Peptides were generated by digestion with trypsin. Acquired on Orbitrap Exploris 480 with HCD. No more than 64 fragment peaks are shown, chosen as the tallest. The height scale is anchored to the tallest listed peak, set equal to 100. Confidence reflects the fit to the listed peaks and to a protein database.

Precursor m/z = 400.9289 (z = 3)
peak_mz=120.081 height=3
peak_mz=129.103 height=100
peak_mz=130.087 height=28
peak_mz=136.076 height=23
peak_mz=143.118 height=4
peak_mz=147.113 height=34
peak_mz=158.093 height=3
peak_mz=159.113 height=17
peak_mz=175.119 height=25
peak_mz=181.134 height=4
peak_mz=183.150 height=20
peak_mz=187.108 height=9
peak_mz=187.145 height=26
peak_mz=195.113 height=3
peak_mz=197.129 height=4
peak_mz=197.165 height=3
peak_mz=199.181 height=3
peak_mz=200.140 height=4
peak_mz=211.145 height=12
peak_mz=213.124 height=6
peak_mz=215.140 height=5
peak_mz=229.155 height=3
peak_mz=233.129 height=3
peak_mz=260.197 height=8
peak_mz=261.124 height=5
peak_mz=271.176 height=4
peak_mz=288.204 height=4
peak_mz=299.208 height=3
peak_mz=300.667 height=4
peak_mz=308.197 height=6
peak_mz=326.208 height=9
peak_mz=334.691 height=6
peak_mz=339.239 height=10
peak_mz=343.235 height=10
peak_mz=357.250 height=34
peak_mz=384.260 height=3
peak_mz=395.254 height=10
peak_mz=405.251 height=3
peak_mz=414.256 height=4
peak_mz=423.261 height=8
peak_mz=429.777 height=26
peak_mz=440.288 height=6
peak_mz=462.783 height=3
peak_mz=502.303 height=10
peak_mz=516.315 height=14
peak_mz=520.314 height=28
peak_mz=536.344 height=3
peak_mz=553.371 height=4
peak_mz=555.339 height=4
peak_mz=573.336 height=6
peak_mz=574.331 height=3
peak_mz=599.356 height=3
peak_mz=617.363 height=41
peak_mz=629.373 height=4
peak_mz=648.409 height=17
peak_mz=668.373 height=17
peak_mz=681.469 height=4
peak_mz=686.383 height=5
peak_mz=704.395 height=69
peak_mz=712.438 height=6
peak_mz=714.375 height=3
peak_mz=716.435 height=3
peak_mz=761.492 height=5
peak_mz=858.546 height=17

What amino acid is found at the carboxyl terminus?
K, that is, lysine.

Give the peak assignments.
129.10 y1-18, 130.09 y1-17, 136.08 immonium Y, 147.11 y1, 213.12 b2-17, 260.20 y2, 326.21 b3-17, 339.24 y3-18, 343.24 b3, 357.25 y3, 395.25 prec-17^3, 405.25 internal-IKY, 414.26 b7-17^2, 423.26 b4-17, 429.78 y7^2, 440.29 b4, 462.78 b8-17^2, 502.30 y4-18, 520.31 y4, 536.34 b5-17, 553.37 b5, 599.36 internal-PIKYP, 648.41 y5, 681.47 b6, 712.44 internal-PIKYPL, 761.49 y6, 858.55 y7

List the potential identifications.
KTIPIKYPLK, 0.99

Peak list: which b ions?
b3, b4, b5 and b6.

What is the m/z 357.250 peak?
Ion y3 is the peak at m/z 357.250: the last 3 residues (PLK), charge 1+.

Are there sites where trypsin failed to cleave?
Total missed: 2 (after K1 and K6).